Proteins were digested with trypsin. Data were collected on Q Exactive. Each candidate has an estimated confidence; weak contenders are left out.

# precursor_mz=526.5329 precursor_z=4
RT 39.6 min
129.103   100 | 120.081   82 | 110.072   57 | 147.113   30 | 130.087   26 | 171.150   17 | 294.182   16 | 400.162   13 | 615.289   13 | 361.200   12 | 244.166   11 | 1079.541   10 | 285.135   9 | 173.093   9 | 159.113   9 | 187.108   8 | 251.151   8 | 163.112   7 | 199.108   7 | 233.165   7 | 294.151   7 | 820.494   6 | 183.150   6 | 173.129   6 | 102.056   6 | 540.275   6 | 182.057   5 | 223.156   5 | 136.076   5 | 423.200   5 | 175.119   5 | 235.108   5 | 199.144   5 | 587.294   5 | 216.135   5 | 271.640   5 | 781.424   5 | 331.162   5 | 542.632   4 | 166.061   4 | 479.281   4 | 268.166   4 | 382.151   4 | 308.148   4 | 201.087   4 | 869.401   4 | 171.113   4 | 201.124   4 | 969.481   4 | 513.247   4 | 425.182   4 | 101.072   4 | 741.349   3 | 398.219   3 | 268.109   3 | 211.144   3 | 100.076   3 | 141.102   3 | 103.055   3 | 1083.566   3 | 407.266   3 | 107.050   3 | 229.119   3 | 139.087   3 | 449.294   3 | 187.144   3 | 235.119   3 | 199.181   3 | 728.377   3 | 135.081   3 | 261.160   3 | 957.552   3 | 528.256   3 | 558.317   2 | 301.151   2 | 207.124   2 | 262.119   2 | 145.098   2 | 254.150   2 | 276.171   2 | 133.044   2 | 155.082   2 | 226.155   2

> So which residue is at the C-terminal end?
Residue: lysine (K).

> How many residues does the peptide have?
Residues: 18.

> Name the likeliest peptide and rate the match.
SKDFHLFSSPHGKDLLFK - 99%

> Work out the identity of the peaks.
imm(H) = 110.072, imm(F) = 120.081, y(1)-H2O = 129.103, y(1)-NH3 = 130.087, y(1) = 147.113, b(2)-NH3 = 199.108, b(2) = 216.135, y(2)-H2O = 276.171, y(2) = 294.182, int(GKD) = 301.151, b(5)++ = 308.148, b(3) = 331.162, int(FHL) = 398.219, int(DFH) = 400.162, y(3) = 407.266, y(8)++ = 479.281, int(DFHL) = 513.247, int(KDFH) = 528.256, y(14)+++ = 542.632, a(5) = 587.294, b(5) = 615.289, b(6) = 728.377, y(7) = 820.494, y(8) = 957.552

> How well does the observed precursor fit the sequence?
m/z (calc) = 526.5310; error = +3.6 ppm.

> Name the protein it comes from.
Serotransferrin (TF, P27425), residues 300 to 317 (shared; other genes: 1).

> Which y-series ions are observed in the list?
y1, y2, y3, y7, y8 and y14.

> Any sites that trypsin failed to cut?
missed=2; after K2 and K13.